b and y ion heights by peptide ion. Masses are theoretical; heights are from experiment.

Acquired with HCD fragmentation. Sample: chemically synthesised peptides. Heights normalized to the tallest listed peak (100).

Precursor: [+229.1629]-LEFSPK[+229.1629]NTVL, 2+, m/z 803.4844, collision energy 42
• 472.297 = 100 [b2]
• 343.254 = 58 [b1]
• 706.397 = 57 [b4]
• 619.365 = 47 [b3]
• 900.572 = 38 [y6]
• 637.879 = 36 [b7++]
• 688.403 = 29 [b8++]
• 580.858 = 16 [b6++]
• 231.170 = 14 [y2]
• 987.604 = 12 [y7]
• 1263.715 = 7 [y9]
• 1134.672 = 6 [y8]
• 737.937 = 5 [b9++]
• 446.261 = 1 [y4]

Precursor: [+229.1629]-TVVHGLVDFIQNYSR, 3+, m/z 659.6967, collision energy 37
• 362.221 = 100 [b5++]
• 529.355 = 56 [b3]
• 333.710 = 51 [b4++]
• 525.811 = 31 [b8++]
• 1042.495 = 27 [y8]
• 418.763 = 20 [b6++]
• 927.468 = 20 [y7]
• 430.286 = 19 [b2]
• 1141.564 = 18 [y9]
• 667.316 = 17 [y5]
• 780.400 = 11 [y6]
• 1311.669 = 9 [y11]
• 539.257 = 6 [y4]
• 666.414 = 6 [b4]
• 723.435 = 6 [b5]
• 175.119 = 5 [y1]
• 468.297 = 4 [b7++]
• 599.345 = 4 [b9++]
• 1254.648 = 4 [y10]
• 331.218 = 3 [b1]
• 262.151 = 2 [y2]
• 425.214 = 2 [y3]
• 836.519 = 2 [b6]
• 1050.615 = 1 [b8]

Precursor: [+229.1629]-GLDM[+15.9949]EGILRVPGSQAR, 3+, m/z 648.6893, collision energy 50
• 515.303 = 100 [b3]
• 615.321 = 97 [y6]
• 175.119 = 74 [y1]
• 287.192 = 34 [b1]
• 714.389 = 33 [y7]
• 400.276 = 25 [b2]
• 518.268 = 17 [y5]
• 246.156 = 11 [y2]
• 577.344 = 10 [y11++]
• 715.383 = 9 [y13++]
• 461.247 = 7 [y4]
• 308.164 = 6 [y6++]
• 374.215 = 5 [y3]
• 662.338 = 5 [b4]
• 848.402 = 5 [b6]
• 870.490 = 5 [y8]
• 641.865 = 4 [y12++]
• 492.291 = 3 [y9++]
• 435.749 = 2 [y8++]
• 791.381 = 2 [b5]
• 961.486 = 1 [b7]
• 983.574 = 1 [y9]